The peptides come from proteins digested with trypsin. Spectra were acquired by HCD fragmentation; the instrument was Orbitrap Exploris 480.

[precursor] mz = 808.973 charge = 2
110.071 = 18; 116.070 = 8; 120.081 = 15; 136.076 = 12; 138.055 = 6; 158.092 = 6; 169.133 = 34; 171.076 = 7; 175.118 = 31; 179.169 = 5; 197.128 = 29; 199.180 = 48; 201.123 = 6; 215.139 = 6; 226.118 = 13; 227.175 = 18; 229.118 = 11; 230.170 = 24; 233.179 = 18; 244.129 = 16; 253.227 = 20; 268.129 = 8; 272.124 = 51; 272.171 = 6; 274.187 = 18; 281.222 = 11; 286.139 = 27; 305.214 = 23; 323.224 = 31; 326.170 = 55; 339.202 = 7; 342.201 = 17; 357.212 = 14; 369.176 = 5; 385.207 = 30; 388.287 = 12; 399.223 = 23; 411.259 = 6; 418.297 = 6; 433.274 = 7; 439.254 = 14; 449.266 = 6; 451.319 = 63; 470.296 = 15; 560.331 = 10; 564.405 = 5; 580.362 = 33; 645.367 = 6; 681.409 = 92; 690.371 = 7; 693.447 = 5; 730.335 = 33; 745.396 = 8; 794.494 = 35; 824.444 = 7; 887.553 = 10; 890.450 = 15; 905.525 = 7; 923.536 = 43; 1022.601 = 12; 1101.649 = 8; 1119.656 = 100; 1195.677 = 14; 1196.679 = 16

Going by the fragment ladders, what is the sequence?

The precursor ion at m/z 808.973 carries charge 2+, so its neutral mass is 1615.931 Da.

y series read C-terminus first; origin at water plus a proton (19.018):
y1 451.319: +432.301 = K(+304.21)
y2 580.362: +129.043 = E
y3 681.409: +101.047 = T
y4 794.494: +113.085 = L/I
y5 923.536: +129.042 = E
y6 1022.601: +99.065 = V
y7 1119.656: +97.055 = P
From the last y ion to the intact peptide (MH+): 497.28 = an unresolved gap

Series: b; read from: N-terminus; start: a proton (1.007):
b2 227.175: +226.168 = possibly L/I + L/I
b3 342.201: +115.026 = D
b4 399.223: +57.022 = G

The complement of y 1119.656 lies 99.07 from b 399.223: V

What the steps support is <gap 226.168>DGVPVELTEK[+304.2071]; they leave the rest open. L is written for L/I.

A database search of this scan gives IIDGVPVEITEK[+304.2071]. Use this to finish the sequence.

II accounts for the 226.168 gap (calc. 226.168).
The peptide's calculated mass is 1615.936 Da.

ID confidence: 0.99
Peak assignments:
* 169.13 = VP-CO internal
* 197.13 = VP internal
* 199.18 = a2
* 201.12 = ID-CO internal
* 215.14 = IT internal
* 227.18 = b2
* 229.12 = ID internal
* 272.12 = DGV internal
* 286.14 = IDG internal
* 305.21 = cleaved tag
* 326.17 = PVE internal
* 342.20 = b3
* 369.18 = DGVP internal
* 385.21 = IDGV internal
* 399.22 = b4
* 439.25 = PVEI internal
* 451.32 = y1
* 560.33 = y7 2+
* 580.36 = y2
* 681.41 = y3
* 794.49 = y4
* 905.53 = y5-H2O
* 923.54 = y5
* 1022.60 = y6
* 1101.65 = y7-H2O
* 1119.66 = y7